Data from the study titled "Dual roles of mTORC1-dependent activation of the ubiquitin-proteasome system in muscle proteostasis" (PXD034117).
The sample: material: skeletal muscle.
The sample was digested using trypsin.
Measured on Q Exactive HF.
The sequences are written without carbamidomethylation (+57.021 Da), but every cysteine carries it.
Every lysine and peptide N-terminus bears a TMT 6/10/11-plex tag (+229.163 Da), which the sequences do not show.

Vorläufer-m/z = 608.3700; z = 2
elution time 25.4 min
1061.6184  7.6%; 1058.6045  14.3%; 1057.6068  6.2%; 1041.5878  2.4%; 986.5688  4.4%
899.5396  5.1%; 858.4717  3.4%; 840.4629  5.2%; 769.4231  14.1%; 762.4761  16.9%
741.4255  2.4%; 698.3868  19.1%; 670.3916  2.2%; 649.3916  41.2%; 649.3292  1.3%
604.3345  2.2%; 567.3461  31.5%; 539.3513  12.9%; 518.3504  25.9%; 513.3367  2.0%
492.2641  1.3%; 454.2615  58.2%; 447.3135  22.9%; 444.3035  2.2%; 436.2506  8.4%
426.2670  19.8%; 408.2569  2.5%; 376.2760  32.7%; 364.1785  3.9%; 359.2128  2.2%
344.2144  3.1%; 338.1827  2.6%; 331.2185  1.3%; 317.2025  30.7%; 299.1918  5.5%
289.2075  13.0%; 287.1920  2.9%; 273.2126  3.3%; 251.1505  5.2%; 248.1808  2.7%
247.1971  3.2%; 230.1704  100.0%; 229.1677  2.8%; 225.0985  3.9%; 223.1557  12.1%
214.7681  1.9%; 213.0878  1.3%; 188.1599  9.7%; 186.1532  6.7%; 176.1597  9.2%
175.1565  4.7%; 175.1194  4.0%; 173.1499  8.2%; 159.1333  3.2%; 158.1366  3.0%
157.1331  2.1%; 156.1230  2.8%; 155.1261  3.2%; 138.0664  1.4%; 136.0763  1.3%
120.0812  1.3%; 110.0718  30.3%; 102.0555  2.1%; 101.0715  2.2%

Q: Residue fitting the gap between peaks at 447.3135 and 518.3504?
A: The gap is 71.0369, which matches alanine (A), residue mass 71.0371.

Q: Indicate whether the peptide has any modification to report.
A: No reportable modification.

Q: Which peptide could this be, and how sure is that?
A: SHIMAAK (almost certain, 99%)

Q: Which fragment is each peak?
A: imm. H (110.0718); int HI-CO (223.1557); whole tag (230.1704); int HI (251.1505); a1 (289.2075); b1 (317.2025); y1 (376.2760); a2 (426.2670); b2-H2O (436.2506); y2 (447.3135); b2 (454.2615); y3 (518.3504); a3 (539.3513); b3 (567.3461); y4 (649.3916); a4 (670.3916); b4 (698.3868); a5 (741.4255); y5 (762.4761); b5 (769.4231); b6 (840.4629); y6 (899.5396)

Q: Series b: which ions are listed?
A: b1, b2, b3, b4, b5 and b6.